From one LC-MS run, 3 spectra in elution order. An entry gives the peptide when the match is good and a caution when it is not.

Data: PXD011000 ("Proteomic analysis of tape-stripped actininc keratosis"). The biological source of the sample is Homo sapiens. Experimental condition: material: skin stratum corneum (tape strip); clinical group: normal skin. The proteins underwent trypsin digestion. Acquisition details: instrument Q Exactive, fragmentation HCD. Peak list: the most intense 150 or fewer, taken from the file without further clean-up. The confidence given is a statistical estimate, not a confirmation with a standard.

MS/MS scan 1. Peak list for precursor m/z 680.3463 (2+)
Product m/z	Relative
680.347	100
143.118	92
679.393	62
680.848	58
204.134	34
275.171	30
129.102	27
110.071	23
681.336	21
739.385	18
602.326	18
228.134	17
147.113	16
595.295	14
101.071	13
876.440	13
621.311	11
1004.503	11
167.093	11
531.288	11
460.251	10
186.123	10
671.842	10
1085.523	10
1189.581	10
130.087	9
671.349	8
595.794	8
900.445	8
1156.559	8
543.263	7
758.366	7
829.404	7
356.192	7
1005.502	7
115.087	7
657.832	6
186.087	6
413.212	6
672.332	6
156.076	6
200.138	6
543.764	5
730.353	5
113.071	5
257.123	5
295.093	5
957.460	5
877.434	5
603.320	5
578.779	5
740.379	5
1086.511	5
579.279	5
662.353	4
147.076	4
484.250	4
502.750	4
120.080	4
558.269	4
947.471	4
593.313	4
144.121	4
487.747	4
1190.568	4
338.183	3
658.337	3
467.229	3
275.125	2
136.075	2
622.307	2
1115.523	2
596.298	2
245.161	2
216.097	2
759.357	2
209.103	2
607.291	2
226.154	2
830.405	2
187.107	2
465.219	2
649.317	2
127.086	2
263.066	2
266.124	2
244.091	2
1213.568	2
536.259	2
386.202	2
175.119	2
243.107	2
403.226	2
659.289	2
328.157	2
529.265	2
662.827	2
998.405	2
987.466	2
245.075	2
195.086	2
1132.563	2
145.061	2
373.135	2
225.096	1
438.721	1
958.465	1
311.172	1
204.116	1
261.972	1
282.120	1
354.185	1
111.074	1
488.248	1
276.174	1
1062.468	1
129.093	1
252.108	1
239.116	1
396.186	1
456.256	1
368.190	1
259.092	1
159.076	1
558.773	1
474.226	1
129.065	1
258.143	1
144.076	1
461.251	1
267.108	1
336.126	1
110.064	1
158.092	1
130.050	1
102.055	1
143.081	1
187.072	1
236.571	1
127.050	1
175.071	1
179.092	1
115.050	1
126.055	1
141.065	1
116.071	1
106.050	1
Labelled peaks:
147.113  y1 +K
204.134  y2 +G
275.171  y3 +A
403.226  y4 +Q
460.251  y5 +G
531.288  y6 +A
602.326  y7 +A
739.385  y8 +H
876.440  y9 +H
438.721  y9++
947.471  y10 +A
1004.503  y11 +G
502.750  y11++
1132.563  y12 +Q
1189.581  y13 +G
595.295  y13++
228.134  b2 +(cam)-LG
356.192  b3 +Q
413.212  b4 +G
484.250  b5 +A
621.311  b6 +H
758.366  b7 +H
829.404  b8 +A
900.445  b9 +A
957.460  b10 +G
1085.523  b11 +Q
543.263  b11++
1156.559  b12 +A
578.779  b12++
1213.568  b13 +G
607.291  b13++
129.102  y1-H2O
130.087  y1-NH3
186.123  y2-H2O
187.107  y2-NH3
258.143  y3-NH3
386.202  y4-NH3
987.466  y11-NH3
1115.523  y12-NH3
558.269  y12-NH3++
338.183  b3-H2O
396.186  b4-NH3
467.229  b5-NH3
143.118  a1
200.138  a2
456.256  a5
593.313  a6
671.349  prec-H2O++
671.842  prec-NH3++
680.347  prec++
115.087  internal AA-CO
129.065  internal GA
143.081  internal AA
158.092  internal GQ-CO
186.087  internal GQ
209.103  internal AH
243.107  internal GQG
257.123  internal QGA
266.124  internal GAH
275.125  internal HH
101.071  Q immonium
110.071  H immonium
111.074  H immonium M+1
144.121  a1 M+1
276.174  y3 M+1
461.251  y5 M+1
543.764  b11++ M+1
558.773  y12-NH3++ M+1
579.279  b12++ M+1
595.794  y13++ M+1
596.298  y13++ M+2
680.848  prec++ M+1
830.405  b8 M+1
958.465  b10 M+1
1005.502  y11 M+1
Possible sequences: {"(cam)-LGQGAHHAAGQAGK": "strong, 90%"}
Molecular formula: C56H90N22O18
Calculated mass: 1358.6803 Da
Mass error: -1.7 ppm
Matched intensity: 75%
Bond coverage: 13 of 13
Protein: Suprabasin (SBSN, Q6UWP8)
Species: Homo sapiens

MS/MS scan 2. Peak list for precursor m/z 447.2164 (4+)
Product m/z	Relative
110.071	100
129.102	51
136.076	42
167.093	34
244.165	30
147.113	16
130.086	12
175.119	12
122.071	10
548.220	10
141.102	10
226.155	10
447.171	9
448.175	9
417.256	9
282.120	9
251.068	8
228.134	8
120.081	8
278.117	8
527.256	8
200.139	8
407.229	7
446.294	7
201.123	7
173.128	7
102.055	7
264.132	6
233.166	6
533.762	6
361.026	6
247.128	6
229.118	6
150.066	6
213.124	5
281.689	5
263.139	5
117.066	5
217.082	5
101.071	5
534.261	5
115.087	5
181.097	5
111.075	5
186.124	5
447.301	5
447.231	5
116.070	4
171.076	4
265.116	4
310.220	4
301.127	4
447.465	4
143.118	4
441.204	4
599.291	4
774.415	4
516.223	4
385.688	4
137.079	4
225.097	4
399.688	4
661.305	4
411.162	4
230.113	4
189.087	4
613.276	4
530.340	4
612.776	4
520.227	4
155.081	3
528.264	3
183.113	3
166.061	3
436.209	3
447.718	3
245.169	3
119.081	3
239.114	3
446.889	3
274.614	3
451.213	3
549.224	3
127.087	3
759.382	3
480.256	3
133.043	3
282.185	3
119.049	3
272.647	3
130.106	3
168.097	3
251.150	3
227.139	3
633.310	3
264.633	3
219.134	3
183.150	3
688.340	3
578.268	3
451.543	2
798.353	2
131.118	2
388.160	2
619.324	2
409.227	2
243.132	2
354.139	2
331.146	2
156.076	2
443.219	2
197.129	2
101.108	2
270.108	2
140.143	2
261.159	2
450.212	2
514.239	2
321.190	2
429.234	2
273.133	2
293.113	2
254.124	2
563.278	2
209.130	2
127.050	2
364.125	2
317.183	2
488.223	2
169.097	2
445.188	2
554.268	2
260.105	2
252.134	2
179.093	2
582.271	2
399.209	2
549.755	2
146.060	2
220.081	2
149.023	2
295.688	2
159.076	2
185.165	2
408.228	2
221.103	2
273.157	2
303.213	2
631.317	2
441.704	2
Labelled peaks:
147.113  y1 +K
244.165  y2 +P
407.229  y3 +Y
272.647  y4++ +H
631.317  y5 +S
688.340  y6 +G
759.382  y7 +A
563.278  y10++ +HTQ
282.120  b2 +H(cam)S
411.162  b3 +E
548.220  b4 +H
274.614  b4++
661.305  b5 +I
399.688  b6++ +H
450.212  b7++ +T
514.239  b8++ +Q
549.755  b9++ +A
578.268  b10++ +G
129.102  y1-H2O
130.086  y1-NH3
226.155  y2-H2O
227.139  y2-NH3
527.256  y4-NH3
264.132  y4-NH3++
554.268  y10-H2O++
441.204  b7-H2O++
612.776  b11-H2O++
613.276  b11-NH3++
167.093  a1
254.124  a2
520.227  a4
633.310  a5
189.087  internal SE-CO
217.082  internal SE
221.103  internal HT-H2O
225.097  internal SH
230.113  internal TQ
239.114  internal HT
251.150  internal HI
273.133  internal HY-CO
301.127  internal HY
354.139  internal SEH
388.160  internal SHY
480.256  internal IHTQ
101.071  Q immonium
101.108  K immonium
102.055  E immonium
110.071  H immonium
136.076  Y immonium
111.075  H immonium M+1
130.106  y1-H2O M+1
137.079  Y immonium M+1
168.097  a1 M+1
245.169  y2 M+1
264.633  y4-NH3++ M+1
441.704  b7-H2O++ M+1
528.264  y4-NH3 M+1
549.224  b4 M+1
Possible sequences: {"H(cam)SEHIHTQAGSHYPK": "very weak, 30%", "(cam)-HSEHIHTQAGSHYPK": "very weak, 25%", "HSEH(cam)IHTQAGSHYPK": "very weak, 10%"}

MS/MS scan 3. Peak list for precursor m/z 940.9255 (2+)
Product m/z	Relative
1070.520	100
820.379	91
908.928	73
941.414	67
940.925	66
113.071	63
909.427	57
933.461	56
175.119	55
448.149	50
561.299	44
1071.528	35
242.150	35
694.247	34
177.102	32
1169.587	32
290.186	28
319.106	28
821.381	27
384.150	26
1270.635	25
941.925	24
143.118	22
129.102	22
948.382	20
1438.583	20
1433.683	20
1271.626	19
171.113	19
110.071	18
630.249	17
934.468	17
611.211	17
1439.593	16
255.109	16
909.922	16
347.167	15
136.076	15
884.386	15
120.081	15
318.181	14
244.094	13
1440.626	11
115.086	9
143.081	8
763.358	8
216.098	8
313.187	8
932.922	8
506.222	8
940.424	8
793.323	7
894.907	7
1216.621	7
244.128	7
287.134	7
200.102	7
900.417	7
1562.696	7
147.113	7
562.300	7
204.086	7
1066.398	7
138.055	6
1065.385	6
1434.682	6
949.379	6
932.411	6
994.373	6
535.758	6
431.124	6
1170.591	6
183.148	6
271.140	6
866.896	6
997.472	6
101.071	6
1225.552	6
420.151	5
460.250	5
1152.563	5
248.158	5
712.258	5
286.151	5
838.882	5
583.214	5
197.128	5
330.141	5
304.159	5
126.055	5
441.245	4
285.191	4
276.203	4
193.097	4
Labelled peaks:
175.119  y1 +R
347.167  y3 +GD
460.250  y4 +L
561.299  y5 +T
763.358  y7 +SD
820.379  y8 +G
933.461  y9 +L
1070.520  y10 +H
535.758  y10++
1169.587  y11 +V
1270.635  y12 +T
319.106  b2 +(cam)-M(ox)N
448.149  b3 +E
611.211  b4 +Y
712.258  b5 +T
948.382  b7 +VH
330.141  y3-NH3
1152.563  y11-NH3
255.109  b2-CH4SO
384.150  b3-CH4SO
431.124  b3-NH3
694.247  b5-H2O
793.323  b6-H2O
884.386  b7-CH4SO
997.472  b8-CH4SO
420.151  a3
583.214  a4
908.928  prec-CH4SO++
932.411  prec-NH3++
940.925  prec++
143.118  internal LG-CO
171.113  internal LG
216.098  internal NE-CO
244.094  internal NE
110.071  H immonium
136.076  Y immonium
562.300  y5 M+1
821.381  y8 M+1
909.427  prec-CH4SO++ M+1
909.922  prec-CH4SO++ M+2
934.468  y9 M+1
949.379  b7 M+1
1071.528  y10 M+1
1170.591  y11 M+1
Possible sequences: {"(cam)-M(ox)NEYTVHLGSDTLGDR": "moderate, 75%"}